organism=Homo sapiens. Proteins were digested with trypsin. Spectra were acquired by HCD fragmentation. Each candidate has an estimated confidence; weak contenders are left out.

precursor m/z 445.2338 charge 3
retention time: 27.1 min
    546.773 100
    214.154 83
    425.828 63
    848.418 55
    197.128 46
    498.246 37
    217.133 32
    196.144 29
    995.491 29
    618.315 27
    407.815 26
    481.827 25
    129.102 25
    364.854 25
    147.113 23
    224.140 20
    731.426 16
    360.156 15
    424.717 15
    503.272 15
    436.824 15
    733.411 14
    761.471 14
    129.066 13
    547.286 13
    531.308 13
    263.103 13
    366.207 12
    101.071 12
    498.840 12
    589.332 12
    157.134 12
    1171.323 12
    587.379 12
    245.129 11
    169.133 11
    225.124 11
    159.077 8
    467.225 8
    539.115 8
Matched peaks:
101.07 a1
129.10 y1-18
147.11 y1
214.15 a2
217.13 internal-PF-28
224.14 b2-18
225.12 b2-17
245.13 internal-PF
263.10 internal-FD
360.16 internal-PFD
364.85 y9(3+)
424.72 y7(2+)
498.25 y8(2+)
531.31 y4
546.77 y9(2+)
848.42 y7
995.49 y8
Peptide matches:
  QIPFDTTNNRK (0.99)
Formula: C57H92N18O19
Explained intensity: 55%
Bonds covered: 5 of 10